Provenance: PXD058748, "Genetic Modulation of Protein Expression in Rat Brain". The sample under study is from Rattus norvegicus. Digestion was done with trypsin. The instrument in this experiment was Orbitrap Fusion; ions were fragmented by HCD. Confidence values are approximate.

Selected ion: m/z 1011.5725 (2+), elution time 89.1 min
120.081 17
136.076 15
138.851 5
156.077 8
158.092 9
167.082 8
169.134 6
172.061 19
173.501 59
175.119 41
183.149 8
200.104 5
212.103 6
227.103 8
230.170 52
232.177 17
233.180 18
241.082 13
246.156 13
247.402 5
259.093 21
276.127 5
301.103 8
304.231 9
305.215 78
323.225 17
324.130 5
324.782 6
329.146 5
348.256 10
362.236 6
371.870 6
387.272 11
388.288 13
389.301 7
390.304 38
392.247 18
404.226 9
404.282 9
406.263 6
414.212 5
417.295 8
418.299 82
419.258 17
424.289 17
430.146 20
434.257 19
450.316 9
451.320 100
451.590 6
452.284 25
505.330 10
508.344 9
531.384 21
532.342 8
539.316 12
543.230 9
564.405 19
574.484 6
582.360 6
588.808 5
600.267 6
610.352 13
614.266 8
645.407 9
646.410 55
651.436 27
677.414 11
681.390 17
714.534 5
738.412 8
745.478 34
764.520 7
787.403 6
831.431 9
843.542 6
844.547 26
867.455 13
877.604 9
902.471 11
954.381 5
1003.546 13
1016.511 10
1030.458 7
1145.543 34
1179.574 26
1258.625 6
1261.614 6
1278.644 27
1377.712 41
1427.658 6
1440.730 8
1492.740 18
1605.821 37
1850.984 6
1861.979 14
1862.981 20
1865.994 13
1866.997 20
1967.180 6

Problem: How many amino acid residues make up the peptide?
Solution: 13 residues in total.

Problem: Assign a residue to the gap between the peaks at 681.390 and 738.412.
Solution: It works out to 57.022, which fits glycine (G) (residue mass 57.021).

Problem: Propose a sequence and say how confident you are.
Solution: (+304.21)-FSAAGEYDILSIK(+304.21) (high)

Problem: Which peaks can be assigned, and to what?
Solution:
451.320 → y1
305.215 → intact tag
1145.543 → b8
651.436 → y3
452.284 → b1
564.405 → y2
681.390 → b4
120.081 → Imm-F
424.289 → a1
136.076 → Imm-Y
610.352 → b3
867.455 → b6
539.316 → b2
877.604 → y5
1440.730 → b11-18
738.412 → b5
764.520 → y4
1258.625 → b9
582.360 → a3
329.146 → AAGE internal
200.104 → AAG internal

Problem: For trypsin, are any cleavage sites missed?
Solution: Zero missed sites.